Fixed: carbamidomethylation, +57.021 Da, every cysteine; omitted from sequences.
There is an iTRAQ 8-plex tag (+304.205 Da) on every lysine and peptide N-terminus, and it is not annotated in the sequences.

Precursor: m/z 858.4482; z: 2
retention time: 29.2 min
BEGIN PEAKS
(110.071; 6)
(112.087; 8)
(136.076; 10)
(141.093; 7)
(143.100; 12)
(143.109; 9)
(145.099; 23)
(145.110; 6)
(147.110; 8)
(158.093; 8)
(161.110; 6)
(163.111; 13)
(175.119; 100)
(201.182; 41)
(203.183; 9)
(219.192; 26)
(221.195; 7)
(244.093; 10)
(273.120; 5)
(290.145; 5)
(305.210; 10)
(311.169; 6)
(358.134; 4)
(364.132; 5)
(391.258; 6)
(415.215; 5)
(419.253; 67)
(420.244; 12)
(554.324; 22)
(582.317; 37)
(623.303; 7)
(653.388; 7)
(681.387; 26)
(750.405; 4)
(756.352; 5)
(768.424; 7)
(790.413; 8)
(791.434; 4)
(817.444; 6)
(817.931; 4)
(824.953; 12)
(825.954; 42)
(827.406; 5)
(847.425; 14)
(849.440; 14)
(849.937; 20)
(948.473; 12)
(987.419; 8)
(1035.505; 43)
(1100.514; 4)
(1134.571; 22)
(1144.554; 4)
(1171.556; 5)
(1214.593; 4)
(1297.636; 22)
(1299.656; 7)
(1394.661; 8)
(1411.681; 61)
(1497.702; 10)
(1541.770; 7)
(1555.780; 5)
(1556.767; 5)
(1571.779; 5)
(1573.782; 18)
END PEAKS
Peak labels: 175.119 = y1+; 290.145 = y2+; 847.425 = y9+; 948.473 = y10+; 1035.505 = y11+; 1134.571 = y12+; 1297.636 = y13+; 419.253 = b1+; 582.317 = b2+; 681.387 = b3+; 768.424 = b4+; 1214.593 = b10+; 1541.770 = b13+; 158.093 = y1-NH3+; 273.120 = y2-NH3+; 415.215 = y9-H2O++; 750.405 = b4-H2O+; 391.258 = a1+; 554.324 = a2+; 653.388 = a3+; 849.440 = parent-H2O++; 849.937 = parent-NH3++; 112.087 = R-NH3 immonium; 136.076 = Y immonium; 305.210 = cleaved tag
Putative peptide: NYVSTGGSGSLVDR
ID confidence: 0.99
Other contenders: none found
PTMs: only the fixed ones
Calculated mass: 1714.8793 Da
Precursor mass error: +1.5 ppm
Intensity explained: 52%
Backbone bonds with an ion: 8 of 13
Precursor neutral mass: 1714.882 Da
Peptide ends: one end was not made by the enzyme
Residues the ladder does not order: G6-S10, L11-V12

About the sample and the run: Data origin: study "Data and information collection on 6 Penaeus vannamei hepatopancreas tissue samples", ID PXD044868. Sample origin: Penaeus vannamei. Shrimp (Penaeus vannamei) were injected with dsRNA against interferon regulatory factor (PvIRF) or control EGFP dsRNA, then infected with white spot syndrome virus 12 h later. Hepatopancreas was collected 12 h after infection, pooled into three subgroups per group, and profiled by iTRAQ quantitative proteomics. Sample conditions: material: hepatopancreas; treatment: white spot syndrome virus infection; time: 12 h post infection. enzyme=trypsin. Run on Q Exactive HF.